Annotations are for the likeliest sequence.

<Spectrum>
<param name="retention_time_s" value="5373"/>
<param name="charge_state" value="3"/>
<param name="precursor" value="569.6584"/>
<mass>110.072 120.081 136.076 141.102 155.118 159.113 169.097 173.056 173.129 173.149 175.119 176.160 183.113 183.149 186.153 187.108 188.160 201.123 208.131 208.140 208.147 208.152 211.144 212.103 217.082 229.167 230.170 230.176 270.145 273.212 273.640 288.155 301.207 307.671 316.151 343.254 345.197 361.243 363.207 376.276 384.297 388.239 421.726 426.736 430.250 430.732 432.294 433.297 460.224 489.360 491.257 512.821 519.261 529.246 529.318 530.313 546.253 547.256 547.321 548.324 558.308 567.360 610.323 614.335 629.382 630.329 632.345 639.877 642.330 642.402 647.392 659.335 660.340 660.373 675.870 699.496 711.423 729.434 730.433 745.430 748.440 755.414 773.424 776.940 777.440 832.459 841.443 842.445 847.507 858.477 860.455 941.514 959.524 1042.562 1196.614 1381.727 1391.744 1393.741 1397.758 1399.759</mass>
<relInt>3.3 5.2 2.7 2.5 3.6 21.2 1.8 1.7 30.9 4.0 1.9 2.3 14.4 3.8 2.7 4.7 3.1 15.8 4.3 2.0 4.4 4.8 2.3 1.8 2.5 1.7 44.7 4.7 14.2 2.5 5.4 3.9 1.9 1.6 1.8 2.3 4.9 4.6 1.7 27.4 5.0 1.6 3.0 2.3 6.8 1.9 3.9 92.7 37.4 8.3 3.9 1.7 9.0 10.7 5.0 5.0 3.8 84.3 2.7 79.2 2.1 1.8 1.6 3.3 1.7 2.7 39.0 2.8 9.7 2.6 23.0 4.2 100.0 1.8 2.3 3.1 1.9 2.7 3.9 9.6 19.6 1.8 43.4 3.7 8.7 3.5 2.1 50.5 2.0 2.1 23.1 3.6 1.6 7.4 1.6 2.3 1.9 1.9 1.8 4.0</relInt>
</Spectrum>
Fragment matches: 376.276 (y1+ +K(tmt)) | 433.297 (y2+ +G) | 548.324 (y3+ +D) | 647.392 (y4+ +V) | 748.440 (y5+ +T) | 847.507 (y6+ +V) | 345.197 (b1+ +(tmt)-D) | 460.224 (b2+ +D) | 547.256 (b3+ +S) | 660.340 (b4+ +I) | 773.424 (b5+ +L) | 860.455 (b6+ +S) | 959.524 (b7+ +V) | 530.313 (y3-H2O+) | 629.382 (y4-H2O+) | 730.433 (y5-H2O+) | 529.246 (b3-H2O+) | 642.330 (b4-H2O+) | 755.414 (b5-H2O+) | 842.445 (b6-H2O+) | 941.514 (b7-H2O+) | 1042.562 (b8-H2O+) | 519.261 (a3+) | 632.345 (a4+) | 745.430 (a5+) | 832.459 (a6+) | 159.113 (int. SV-CO) | 169.097 (int. SV-H2O) | 173.056 (int. DG) | 173.129 (int. SI-CO) | 183.113 (int. SI-H2O) | 187.108 (int. SV) | 201.123 (int. SI) | 270.145 (int. SVT-H2O) | 288.155 (int. SVT) | 316.151 (int. DSI) | 230.170 (tag ion)
ID: (tmt)-DDSILSVTVDGK(tmt)
P(correct): 99%
Modified residues: a TMT 6/10/11-plex tag on the N-terminus and a TMT 6/10/11-plex tag on K12
Matched intensity: 81%
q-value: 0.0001
Precursor neutral mass: 1705.953 Da
Residues the ladder does not order: none

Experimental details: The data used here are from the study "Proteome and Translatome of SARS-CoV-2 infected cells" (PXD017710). Species of origin: Homo sapiens. Conditions of this sample: run type: fraction series; material: cells; fraction: 3. The digest was prepared with trypsin. Which instrument and fragmentation? Q Exactive HF and HCD.